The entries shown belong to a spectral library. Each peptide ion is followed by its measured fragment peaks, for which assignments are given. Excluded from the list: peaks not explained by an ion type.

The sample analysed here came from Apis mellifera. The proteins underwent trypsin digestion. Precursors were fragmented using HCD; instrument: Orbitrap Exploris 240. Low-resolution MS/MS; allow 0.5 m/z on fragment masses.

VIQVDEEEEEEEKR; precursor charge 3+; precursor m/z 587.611
175.2	25	y1
185.2	100	a2
213.2	25	b2
285.2	5	y2-H2O
303.2	24	y2
341.3	8	b3
432.3	11	y3
561.3	13	y4
661.4	11	y10^2+
690.4	18	y5
691.4	6	y5 isotope
819.5	25	y6
820.5	8	y6 isotope
930.5	5	y7-H2O
948.5	25	y7
949.6	10	y7 isotope
1077.6	17	y8
1078.6	12	y8 isotope
1206.6	11	y9
1207.6	5	y9 isotope
1321.7	27	y10
1322.7	18	y10 isotope
1420.7	5	y11
Conf.: near certain, 99%

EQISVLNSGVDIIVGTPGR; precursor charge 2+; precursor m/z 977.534
175.3	47	y1
215.1	29	y2-NH3
240.2	66	b2-H2O
258.2	100	b2
312.3	41	y3-NH3
329.2	66	y3
343.1	29	a3
353.2	38	b3-H2O
371.2	34	b3
440.3	36	b4-H2O
458.3	26	b4
487.3	44	y5
586.3	51	y6
812.6	30	y8
1284.8	34	y13
1397.8	33	y14
Conf.: near certain, 99%